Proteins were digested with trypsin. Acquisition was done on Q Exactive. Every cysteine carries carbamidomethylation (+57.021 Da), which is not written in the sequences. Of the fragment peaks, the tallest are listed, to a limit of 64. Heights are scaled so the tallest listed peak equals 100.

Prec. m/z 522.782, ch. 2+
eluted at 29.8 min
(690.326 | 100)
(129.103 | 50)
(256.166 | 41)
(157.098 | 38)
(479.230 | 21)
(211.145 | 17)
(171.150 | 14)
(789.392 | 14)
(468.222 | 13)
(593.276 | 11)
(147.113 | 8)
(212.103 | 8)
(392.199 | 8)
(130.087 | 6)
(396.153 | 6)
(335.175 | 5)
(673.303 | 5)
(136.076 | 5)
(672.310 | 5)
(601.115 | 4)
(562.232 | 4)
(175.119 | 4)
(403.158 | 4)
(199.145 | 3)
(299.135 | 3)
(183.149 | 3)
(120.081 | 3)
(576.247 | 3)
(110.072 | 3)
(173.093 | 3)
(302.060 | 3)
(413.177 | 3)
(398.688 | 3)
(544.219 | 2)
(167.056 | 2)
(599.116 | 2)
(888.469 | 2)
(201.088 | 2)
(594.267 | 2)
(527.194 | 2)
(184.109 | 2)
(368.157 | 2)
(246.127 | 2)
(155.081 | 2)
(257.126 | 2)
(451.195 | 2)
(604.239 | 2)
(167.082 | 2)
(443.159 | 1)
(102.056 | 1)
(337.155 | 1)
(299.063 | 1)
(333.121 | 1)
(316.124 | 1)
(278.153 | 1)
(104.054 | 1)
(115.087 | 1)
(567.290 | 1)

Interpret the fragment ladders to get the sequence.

Precursor record: m/z 522.782 | charge 2+ | neutral mass 1043.549 Da.

y ladder from the C-terminus, baseline water + proton = 19.018:
y1 147.113: +128.095 = K
y2 278.153: +131.040 = M
y3 335.175: +57.022 = G
y4 392.199: +57.024 = G
y5 479.230: +87.031 = S
y6 593.276: +114.046 = N
y7 690.326: +97.050 = P
y8 789.392: +99.066 = V
y9 888.469: +99.077 = V
Delta mass, final y ion to intact peptide (MH+): 156.09 = a mass that would fit R, or G + V

The b ions, taken from the N-terminus, build up from a proton (1.007):
b(n) 157.098: +156.091 = a mass that would fit R, or G + V
b(n) 256.166: +99.068 = V

What the steps support is <gap 156.091>VVPNSGGMK; they leave the rest open.

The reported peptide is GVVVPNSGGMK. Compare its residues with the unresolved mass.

156.091 Da is GV, whose residues add up to 156.090.
Total: 1043.543 Da calculated, 1043.549 Da from the precursor.

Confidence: 99%
Annotation:
mz,ion
690.326,y7
129.103,a2
256.166,b3
157.098,b2
479.230,y5
171.150,VV-CO internal
789.392,y8
593.276,y6
147.113,y1
212.103,PN internal
392.199,y4
130.087,y1-NH3
335.175,y3
673.303,y7-NH3
672.310,y7-H2O
199.145,VV internal
299.135,PNS internal
576.247,y6-NH3
413.177,PNSGG internal
544.219,PNSGGM internal
888.469,y9
184.109,PN-CO internal
337.155,y7-NH3(2+)
333.121,SGGM internal
316.124,NSGG internal
278.153,y2
104.054,immonium M